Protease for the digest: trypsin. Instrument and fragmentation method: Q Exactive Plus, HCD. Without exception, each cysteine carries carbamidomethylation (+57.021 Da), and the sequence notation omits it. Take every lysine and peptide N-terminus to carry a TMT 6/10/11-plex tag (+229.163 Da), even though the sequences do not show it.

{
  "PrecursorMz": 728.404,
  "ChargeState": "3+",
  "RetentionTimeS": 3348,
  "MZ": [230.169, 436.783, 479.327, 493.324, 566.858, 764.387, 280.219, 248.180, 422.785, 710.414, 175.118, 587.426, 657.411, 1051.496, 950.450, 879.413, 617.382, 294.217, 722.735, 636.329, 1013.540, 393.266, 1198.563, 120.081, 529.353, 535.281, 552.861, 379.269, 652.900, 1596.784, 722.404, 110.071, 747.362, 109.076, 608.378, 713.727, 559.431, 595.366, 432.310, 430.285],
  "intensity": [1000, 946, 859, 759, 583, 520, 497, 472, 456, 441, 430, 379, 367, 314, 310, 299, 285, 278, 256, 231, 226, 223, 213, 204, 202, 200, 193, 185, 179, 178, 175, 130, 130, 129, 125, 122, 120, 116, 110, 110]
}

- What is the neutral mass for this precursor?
  Neutral mass: 2182.190 Da; formula: (m/z − 1.00728) × 3.

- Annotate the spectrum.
  230.169 intact tag, 436.783 b4^2, 493.324 b5^2, 566.858 b6^2, 764.387 y7, 710.414 b9^2, 175.118 y1, 587.426 b1, 1051.496 y10, 950.450 y9, 879.413 y8, 617.382 b7^2, 294.217 b1^2, 722.735 precursor-17^3, 636.329 y6, 393.266 b3^2, 1198.563 y11, 120.081 F immonium, 535.281 y5, 652.900 b8^2, 1596.784 y15, 722.404 precursor-18^3, 747.362 y7-17, 608.378 b7-18^2, 559.431 a1

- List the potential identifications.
  KPTSIFTADQTSATTR
Posterior probability: 99%
Competing matches: none found

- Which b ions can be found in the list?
  b1, b3, b4, b5, b6, b7, b8 and b9.

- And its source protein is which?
  FXYD domain-containing ion transport regulator 5 (Fxyd5, P97808), residues 26 to 41.

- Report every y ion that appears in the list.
  y1, y5, y6, y7, y8, y9, y10, y11 and y15.

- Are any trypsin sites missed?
  The peptide contains none.